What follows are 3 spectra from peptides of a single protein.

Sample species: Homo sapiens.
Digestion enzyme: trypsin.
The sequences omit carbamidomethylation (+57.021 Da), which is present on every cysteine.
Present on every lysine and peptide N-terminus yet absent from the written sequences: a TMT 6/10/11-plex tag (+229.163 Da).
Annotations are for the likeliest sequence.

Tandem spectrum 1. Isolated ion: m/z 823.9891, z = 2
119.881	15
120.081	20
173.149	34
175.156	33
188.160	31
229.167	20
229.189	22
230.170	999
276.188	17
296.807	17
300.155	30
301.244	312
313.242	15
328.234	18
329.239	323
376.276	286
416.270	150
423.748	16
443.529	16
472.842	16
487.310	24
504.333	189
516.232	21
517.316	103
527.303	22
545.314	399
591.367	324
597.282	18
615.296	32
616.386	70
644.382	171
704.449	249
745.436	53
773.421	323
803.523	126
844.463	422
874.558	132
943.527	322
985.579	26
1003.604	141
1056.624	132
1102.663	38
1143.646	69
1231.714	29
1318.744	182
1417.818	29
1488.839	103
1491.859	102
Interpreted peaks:
376.276 → y1 +K
504.333 → y2 +Q
591.367 → y3 +S
704.449 → y4 +L
803.523 → y5 +V
874.558 → y6 +A
1003.604 → y7 +E
1102.663 → y8 +V
1231.714 → y9 +E
1318.744 → y10 +S
329.239 → b1 +V
416.270 → b2 +S
545.314 → b3 +E
644.382 → b4 +V
773.421 → b5 +E
844.463 → b6 +A
943.527 → b7 +V
1056.624 → b8 +L
1143.646 → b9 +S
487.310 → y2-NH3
985.579 → y7-H2O
527.303 → b3-H2O
301.244 → a1
517.316 → a3
616.386 → a4
300.155 → int VEA
230.170 → tag ion
Rank 1: VSEVEAVLSQK, near certain

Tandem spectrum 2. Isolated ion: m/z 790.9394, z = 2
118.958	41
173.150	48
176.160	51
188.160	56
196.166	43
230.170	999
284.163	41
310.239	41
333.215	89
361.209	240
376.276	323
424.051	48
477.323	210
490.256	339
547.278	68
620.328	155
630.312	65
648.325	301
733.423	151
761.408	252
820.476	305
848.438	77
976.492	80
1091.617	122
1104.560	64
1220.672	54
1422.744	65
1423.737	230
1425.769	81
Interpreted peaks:
376.276 → y1 +K
477.323 → y2 +T
820.476 → y5 +SQQ
1091.617 → y8 +GTI
1220.672 → y9 +E
361.209 → b1 +M
490.256 → b2 +E
547.278 → b3 +G
648.325 → b4 +T
761.408 → b5 +I
848.438 → b6 +S
976.492 → b7 +Q
1104.560 → b8 +Q
630.312 → b4-H2O
333.215 → a1
620.328 → a4
230.170 → tag ion
Rank 1: MEGTISQQTK, near certain

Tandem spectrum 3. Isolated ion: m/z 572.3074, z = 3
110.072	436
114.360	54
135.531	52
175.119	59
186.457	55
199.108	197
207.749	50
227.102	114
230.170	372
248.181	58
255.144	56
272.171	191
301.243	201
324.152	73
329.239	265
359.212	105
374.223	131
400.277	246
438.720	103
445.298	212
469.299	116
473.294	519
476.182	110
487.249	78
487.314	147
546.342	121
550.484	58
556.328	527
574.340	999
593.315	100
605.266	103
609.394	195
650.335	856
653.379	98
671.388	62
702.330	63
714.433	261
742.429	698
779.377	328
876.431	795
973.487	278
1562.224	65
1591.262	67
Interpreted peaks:
175.119 → y1 +R
272.171 → y2 +P
593.315 → y5 +PSH
650.335 → y6 +G
779.377 → y7 +E
876.431 → y8 +P
438.720 → y8^2+
973.487 → y9 +P
487.249 → y9^2+
329.239 → b1 +V
400.277 → b2 +A
487.314 → b3 +S
574.340 → b4 +S
671.388 → b5 +P
742.429 → b6 +A
255.144 → y2-NH3
469.299 → b3-H2O
556.328 → b4-H2O
653.379 → b5-H2O
301.243 → a1
546.342 → a4
714.433 → a6
199.108 → int PE-CO
227.102 → int PE
605.266 → int PEGPSH
110.072 → immonium H
230.170 → tag ion
Rank 1: VASSPAPPEGPSHPR, near certain

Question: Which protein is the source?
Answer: Citron Rho-interacting kinase (CIT, O14578).